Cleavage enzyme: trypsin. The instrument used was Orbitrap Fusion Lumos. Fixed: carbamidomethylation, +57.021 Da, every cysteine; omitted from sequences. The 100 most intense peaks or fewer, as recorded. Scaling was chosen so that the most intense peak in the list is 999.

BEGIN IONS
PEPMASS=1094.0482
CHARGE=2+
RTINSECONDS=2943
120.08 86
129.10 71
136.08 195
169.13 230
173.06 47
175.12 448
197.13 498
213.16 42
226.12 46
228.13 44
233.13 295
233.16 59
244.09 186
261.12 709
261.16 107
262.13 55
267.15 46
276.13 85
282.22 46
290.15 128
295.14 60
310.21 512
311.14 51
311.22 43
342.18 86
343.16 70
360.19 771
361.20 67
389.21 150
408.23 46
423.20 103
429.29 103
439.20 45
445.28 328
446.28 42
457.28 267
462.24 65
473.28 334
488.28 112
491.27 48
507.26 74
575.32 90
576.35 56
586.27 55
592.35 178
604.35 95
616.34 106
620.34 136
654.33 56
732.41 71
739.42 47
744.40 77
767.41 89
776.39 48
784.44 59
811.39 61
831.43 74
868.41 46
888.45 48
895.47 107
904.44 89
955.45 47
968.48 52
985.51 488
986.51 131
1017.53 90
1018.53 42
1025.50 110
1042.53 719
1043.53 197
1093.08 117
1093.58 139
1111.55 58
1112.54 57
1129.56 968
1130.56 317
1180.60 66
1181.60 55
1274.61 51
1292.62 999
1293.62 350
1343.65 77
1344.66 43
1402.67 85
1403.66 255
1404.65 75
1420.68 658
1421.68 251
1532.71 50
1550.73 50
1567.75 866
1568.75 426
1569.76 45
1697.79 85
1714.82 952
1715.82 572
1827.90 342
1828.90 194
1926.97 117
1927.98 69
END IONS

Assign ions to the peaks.
ion	m/z
y12	1292.62
y11	1129.56
y15	1714.82
y14	1567.75
b3	360.19
y10	1042.53
b2	261.12
y13	1420.68
y15 isotope	1715.82
int. PVI	310.21
int. PV	197.13
y9	985.51
y1	175.12
y14 isotope	1568.75
y12 isotope	1293.62
y16	1827.90
b4	473.28
a4	445.28
y11 isotope	1130.56
a2	233.13
int. PVIF	457.28
y13-NH3	1403.66
y13 isotope	1421.68
int. PV-CO	169.13
y10 isotope	1043.53
Y immonium	136.08
y16 isotope	1828.90
a5	592.35
y3	389.21
b5	620.34
y9 isotope	986.51
y2	290.15
y17	1926.97
y4	488.28
y10-NH3	1025.50
b7	895.47
int. IF	261.16
y5	616.34
int. FFQ	423.20
int. PVIFF	604.35
b6	767.41
F immonium	120.08
b3-H2O	342.18
y15-NH3	1697.79
int. FQ	276.13
y13-H2O	1402.67
y6	744.40
y13-NH3 isotope	1404.65
y7	831.43
int. PVIFFQ	732.41
y17 isotope	1927.98
b3 isotope	361.20
int. FF	295.14
int. IF-CO	233.16
y11-H2O	1111.55
y11-NH3	1112.54
int. FFQY	586.27
b2 isotope	262.13
y9-NH3	968.48
y12-H2O	1274.61
y14-NH3	1550.73
y8	888.45
a6	739.42
int. IFF	408.23
int. FF-CO	267.15
int. FQY	439.20
y14 2nd isotope	1569.76
int. QV	228.13
int. PVI isotope	311.22
int. VI	213.16
a4 isotope	446.28

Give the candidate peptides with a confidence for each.
YPVIFFQYSGPGSQQVVDR
Match probability: 99%

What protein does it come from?
S9 family peptidase (CUB97_08910, A0A2M8MAU8), residues 505 to 523 (other genes whose proteins hold it: 14).

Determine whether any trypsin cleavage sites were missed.
No, none.